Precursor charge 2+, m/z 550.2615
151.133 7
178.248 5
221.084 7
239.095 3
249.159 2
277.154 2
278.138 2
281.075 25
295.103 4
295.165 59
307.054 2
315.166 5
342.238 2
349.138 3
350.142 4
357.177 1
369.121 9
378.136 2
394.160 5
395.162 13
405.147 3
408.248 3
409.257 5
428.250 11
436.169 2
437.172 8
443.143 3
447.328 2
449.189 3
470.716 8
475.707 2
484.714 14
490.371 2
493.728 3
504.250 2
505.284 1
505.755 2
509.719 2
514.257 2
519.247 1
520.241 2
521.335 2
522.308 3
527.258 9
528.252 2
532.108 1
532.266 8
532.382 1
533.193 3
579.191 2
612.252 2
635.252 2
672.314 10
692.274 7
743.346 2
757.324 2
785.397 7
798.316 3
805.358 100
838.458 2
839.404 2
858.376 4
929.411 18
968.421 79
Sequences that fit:
1) GLDM[Oxidation]QMIIY [low, 55%]
2) GLDMQM[Oxidation]IIY [very low, 35%]
Taxon: Homo sapiens
Annotated peaks, taking the likeliest candidate:
295.165  y2
408.248  y3
929.411  y7
692.274  b6
805.358  b7
277.154  y2-H2O

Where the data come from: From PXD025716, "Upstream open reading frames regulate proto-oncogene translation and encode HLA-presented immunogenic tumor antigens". Sampled organism(s): Homo sapiens. No protease was used to prepare these peptides. Fragmentation method: CID.